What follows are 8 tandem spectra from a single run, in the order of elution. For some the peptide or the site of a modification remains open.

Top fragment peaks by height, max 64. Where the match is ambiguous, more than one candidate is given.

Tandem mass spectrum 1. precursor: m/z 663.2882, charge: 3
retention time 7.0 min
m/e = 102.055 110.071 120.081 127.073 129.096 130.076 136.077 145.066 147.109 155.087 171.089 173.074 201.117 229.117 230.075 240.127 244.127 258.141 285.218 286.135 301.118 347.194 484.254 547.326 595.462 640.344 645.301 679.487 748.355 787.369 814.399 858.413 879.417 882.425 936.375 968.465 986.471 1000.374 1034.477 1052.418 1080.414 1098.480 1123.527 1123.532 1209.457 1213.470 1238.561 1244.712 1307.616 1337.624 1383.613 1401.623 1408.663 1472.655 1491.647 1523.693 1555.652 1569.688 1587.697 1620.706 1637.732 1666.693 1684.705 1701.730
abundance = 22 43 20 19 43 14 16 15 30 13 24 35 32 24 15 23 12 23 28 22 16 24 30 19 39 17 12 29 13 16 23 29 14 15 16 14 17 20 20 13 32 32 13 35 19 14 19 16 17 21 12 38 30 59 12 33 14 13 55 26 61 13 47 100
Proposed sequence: DGLN(deam)DAYDHQAM(ox)GVHAEK (more likely than not, 65%); DGLNDAYDHQAM(ox)GVHAEK at M+1 (less likely, 20%)
Peak labels (first sequence): 102.055 is E immonium; 110.071 is H immonium; 136.077 is Y immonium; 258.141 is a3; 286.135 is b3; 347.194 is y3; 484.254 is y4; 640.344 is y6; 787.369 is y7; 858.413 is y8; 968.465 is y9-H2O; 986.471 is y9; 1123.532 is y10; 1238.561 is y11; 1337.624 is y12-CH4SO; 1383.613 is y12-H2O; 1401.623 is y12; 1408.663 is y13-CH4SO; 1472.655 is y13; 1523.693 is y14-CH4SO; 1569.688 is y14-H2O; 1587.697 is y14; 1684.705 is y15-H2O

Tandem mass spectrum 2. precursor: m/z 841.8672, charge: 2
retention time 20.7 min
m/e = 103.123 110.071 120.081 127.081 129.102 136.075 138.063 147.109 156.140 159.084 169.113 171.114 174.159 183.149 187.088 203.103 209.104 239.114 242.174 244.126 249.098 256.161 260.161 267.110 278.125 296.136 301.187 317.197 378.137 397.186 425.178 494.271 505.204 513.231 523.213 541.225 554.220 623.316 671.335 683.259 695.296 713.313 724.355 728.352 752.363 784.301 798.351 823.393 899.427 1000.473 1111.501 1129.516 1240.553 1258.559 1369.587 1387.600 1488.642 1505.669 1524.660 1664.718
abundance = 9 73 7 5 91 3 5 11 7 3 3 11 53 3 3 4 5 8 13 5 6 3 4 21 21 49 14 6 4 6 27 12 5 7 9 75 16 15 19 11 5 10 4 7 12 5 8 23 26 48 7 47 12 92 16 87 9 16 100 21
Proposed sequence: SAHEEETFEEFTAR (almost certain, 99%)
Peak labels: 110.071 is H immonium; 120.081 is F immonium; 209.104 is int(AH); 239.114 is int(HE-CO); 249.098 is int(HE-H2O); 267.110 is int(HE); 278.125 is b3-H2O; 296.136 is b3; 397.186 is a4; 425.178 is b4; 494.271 is y4; 554.220 is b5; 623.316 is y5; 683.259 is b6; 752.363 is y6; 798.351 is y13++; 899.427 is y7; 1000.473 is y8; 1111.501 is y9-H2O; 1129.516 is y9; 1240.553 is y10-H2O; 1258.559 is y10; 1369.587 is y11-H2O; 1387.600 is y11; 1524.660 is y12

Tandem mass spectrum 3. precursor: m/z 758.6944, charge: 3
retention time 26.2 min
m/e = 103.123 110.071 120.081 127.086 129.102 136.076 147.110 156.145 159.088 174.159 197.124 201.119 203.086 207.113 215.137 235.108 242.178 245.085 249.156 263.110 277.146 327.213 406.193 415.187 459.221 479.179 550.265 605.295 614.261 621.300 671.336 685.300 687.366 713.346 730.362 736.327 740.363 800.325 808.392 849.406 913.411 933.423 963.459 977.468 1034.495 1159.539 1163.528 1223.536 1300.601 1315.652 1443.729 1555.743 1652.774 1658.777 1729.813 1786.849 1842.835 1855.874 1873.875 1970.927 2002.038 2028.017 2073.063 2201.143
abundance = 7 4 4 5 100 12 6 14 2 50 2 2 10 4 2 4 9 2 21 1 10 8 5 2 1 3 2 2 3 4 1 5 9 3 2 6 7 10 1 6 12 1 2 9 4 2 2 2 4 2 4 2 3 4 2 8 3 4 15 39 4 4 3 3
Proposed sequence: AMVPSGASTGIHEALEMRDGDK at M+2 (almost certain, 99%)
Peak labels: 110.071 is H immonium; 129.102 is y1-H2O; 147.110 is y1; 203.086 is b2; 963.459 is y8; 977.468 is b19++; 1034.495 is y9; 1163.528 is y10; 1300.601 is y11; 1658.777 is y15; 1729.813 is y16; 1786.849 is y17; 1855.874 is y18-H2O; 1873.875 is y18; 1970.927 is y19

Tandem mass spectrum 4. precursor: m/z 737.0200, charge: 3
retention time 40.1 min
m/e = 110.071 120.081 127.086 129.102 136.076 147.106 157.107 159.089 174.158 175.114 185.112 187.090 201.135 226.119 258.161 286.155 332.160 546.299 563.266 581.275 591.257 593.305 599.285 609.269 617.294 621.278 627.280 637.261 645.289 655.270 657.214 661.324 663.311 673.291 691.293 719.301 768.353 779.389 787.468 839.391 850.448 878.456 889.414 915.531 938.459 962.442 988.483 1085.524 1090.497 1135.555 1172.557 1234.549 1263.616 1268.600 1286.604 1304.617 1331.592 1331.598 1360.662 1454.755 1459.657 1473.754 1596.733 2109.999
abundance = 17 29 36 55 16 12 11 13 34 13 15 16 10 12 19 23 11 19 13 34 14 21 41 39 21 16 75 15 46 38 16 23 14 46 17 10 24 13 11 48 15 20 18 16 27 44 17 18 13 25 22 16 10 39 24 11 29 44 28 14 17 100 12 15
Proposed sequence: VWVDLHGAPGSQN(-nh3)GFDNSGLR (more likely than not, 70%); anything else (less likely, 30%)
Peak labels: 110.071 is H immonium; 120.081 is F immonium; 226.119 is int(GAP); 258.161 is a2; 286.155 is b2; 546.299 is y5; 609.269 is y12-NH3++; 661.324 is y6; 878.456 is b8; 889.414 is b17++; 962.442 is y9; 1090.497 is y10; 1234.549 is y12; 1331.598 is y13; 1459.657 is y15; 1596.733 is y16; 2109.999 is y20

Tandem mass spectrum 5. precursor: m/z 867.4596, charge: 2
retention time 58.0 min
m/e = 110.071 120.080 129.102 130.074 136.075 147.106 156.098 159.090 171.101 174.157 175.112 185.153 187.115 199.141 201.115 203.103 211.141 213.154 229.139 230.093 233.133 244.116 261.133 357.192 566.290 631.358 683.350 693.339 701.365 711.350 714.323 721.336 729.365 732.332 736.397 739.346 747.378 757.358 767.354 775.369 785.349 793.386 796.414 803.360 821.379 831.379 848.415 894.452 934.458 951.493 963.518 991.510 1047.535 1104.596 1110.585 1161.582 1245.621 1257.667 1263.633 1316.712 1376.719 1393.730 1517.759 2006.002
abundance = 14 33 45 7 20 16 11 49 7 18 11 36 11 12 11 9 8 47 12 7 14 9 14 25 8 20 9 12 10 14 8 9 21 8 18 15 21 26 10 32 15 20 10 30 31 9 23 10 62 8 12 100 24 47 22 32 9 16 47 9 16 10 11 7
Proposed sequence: KSPYFFNLGLFNTGK at M+1 (highly likely, 90%)
Peak labels: 120.080 is F immonium; 129.102 is y1-H2O; 136.075 is Y immonium; 566.290 is y5; 736.397 is y7; 963.518 is y9; 1110.585 is y10; 1257.667 is y11; 1517.759 is y13

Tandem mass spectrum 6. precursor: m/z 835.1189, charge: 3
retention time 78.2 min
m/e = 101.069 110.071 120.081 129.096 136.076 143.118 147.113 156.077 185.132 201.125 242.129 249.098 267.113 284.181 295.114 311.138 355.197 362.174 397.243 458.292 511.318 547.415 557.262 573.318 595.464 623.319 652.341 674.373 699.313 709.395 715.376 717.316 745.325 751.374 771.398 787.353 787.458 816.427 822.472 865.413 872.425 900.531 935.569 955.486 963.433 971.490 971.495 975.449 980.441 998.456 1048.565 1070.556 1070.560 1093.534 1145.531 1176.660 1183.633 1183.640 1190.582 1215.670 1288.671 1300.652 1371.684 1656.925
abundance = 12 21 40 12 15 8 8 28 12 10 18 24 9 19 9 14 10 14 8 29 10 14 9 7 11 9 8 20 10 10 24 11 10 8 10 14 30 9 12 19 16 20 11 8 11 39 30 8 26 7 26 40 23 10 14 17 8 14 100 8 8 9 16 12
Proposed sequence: GILLEAYSPLGSSN(deam)SLLLTDPTIK (highly likely, 85%); anything else (less likely, 15%)
Peak labels: 136.076 is Y immonium; 143.118 is a2; 147.113 is y1; 458.292 is y4; 573.318 is y5; 674.373 is y6; 715.376 is y14-NH3++; 787.458 is y7; 900.531 is y8; 1183.633 is b12-H2O; 1215.670 is y11; 1288.671 is b13; 1656.925 is y16

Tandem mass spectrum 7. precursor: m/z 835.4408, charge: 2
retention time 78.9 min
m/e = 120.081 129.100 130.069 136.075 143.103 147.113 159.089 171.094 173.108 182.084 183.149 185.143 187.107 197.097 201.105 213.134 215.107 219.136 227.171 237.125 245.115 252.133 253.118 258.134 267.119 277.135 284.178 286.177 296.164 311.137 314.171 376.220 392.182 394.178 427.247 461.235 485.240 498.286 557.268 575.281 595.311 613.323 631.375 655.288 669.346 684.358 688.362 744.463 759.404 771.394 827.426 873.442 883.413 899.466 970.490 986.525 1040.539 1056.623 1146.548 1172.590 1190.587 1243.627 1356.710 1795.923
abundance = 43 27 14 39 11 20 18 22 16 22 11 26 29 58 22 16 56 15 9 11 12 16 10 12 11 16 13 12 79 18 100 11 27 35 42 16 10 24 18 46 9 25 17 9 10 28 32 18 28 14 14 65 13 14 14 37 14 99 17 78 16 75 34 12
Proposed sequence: (+26)-TSVLADALNAINNAEK (highly likely, 90%)
Peak labels: 147.113 is y1; 187.107 is a2; 286.177 is a3; 296.164 is b3-H2O; 314.171 is b3; 461.235 is y4; 557.268 is y5-H2O; 575.281 is y5; 595.311 is b6-H2O; 613.323 is b6; 684.358 is b7; 688.362 is y6; 759.404 is y7; 873.442 is y8; 986.525 is y9; 1040.539 is y10-NH3; 1172.590 is y11; 1243.627 is y12; 1356.710 is y13

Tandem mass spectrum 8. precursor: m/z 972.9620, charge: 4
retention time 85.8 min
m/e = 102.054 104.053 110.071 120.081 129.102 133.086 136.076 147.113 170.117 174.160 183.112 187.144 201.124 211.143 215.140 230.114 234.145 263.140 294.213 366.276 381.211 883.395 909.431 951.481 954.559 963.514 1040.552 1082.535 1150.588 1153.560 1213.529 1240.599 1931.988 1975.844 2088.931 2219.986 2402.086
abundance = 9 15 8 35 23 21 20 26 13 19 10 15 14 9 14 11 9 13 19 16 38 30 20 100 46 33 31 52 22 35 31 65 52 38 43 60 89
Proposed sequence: APEGELGDNMQAAFDEGKDLMVTIISAMGEEAAISFK at M+3 (highly likely, 90%)
Peak labels: 102.054 is E immonium; 104.053 is M immonium; 120.081 is F immonium; 129.102 is y1-H2O; 147.113 is y1; 183.112 is int(VT-H2O); 187.144 is int(TI-CO); 201.124 is int(VT); 215.140 is int(TI); 381.211 is y3; 883.395 is b9; 951.481 is y9; 1082.535 is y10; 1153.560 is y11; 1213.529 is b12; 1240.599 is y12; 1975.844 is b19; 2088.931 is b20; 2219.986 is b21; 2402.086 is b23-H2O

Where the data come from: Proteolysis was carried out with trypsin.